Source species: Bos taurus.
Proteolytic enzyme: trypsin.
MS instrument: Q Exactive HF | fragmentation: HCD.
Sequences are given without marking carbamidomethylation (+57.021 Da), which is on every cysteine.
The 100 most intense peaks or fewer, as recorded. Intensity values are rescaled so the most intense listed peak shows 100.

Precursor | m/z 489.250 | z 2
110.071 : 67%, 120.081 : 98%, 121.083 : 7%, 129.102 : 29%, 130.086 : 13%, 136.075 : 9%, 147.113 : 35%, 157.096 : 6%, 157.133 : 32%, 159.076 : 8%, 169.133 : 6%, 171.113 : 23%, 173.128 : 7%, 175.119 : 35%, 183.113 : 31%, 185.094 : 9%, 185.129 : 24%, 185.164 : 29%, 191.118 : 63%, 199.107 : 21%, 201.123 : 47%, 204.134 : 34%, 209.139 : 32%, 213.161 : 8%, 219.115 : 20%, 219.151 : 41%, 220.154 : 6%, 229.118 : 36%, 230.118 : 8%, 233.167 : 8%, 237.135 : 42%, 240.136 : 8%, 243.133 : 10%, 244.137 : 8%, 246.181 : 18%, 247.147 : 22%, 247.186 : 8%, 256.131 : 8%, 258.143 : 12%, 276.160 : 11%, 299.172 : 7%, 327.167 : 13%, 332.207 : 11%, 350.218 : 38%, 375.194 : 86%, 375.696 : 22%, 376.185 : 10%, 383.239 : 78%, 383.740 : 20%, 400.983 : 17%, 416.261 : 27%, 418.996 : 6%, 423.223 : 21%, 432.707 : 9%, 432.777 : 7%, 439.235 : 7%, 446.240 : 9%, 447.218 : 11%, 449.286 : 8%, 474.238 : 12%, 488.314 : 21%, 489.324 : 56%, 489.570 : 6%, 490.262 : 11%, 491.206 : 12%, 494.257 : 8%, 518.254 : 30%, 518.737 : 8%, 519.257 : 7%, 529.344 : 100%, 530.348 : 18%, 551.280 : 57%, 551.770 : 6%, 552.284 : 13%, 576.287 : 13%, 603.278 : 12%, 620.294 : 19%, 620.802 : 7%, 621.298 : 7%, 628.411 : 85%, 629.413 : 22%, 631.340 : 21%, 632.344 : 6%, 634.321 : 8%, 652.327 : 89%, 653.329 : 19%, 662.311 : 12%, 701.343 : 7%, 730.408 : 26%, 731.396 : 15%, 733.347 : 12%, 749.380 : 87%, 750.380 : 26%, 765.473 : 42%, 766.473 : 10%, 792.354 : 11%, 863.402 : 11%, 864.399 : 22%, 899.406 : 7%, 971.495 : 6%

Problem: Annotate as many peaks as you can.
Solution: 120.081 [immonium F]; 121.083 [immonium F isotope]; 129.102 [y1-H2O]; 130.086 [y1-NH3]; 147.113 [y1]; 201.123 [a2]; 229.118 [b2]; 256.131 [int. PTG]; 258.143 [y2-H2O]; 327.167 [int. PTGA]; 375.194 [y7 2+]; 375.696 [y7 2+ isotope]; 423.223 [y3]; 432.707 [y8 2+]; 494.257 [y4]; 551.280 [y5]; 552.284 [y5 isotope]; 603.278 [int. PTGAFE]; 634.321 [y6-H2O]; 652.327 [y6]; 653.329 [y6 isotope]; 749.380 [y7]; 750.380 [y7 isotope]; 864.399 [y8]

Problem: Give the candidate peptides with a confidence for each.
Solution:
1. LDPTGAFEK: 0.99
Probable co-eluting peptide: LVHVIGALR, 2+, precursor 489.32. Ions: 175.119 [y1]; 213.161 [b2]; 350.218 [b3]; 416.261 [y4]; 449.286 [b4]; 529.344 [y5]; 628.411 [y6]; 765.473 [y7]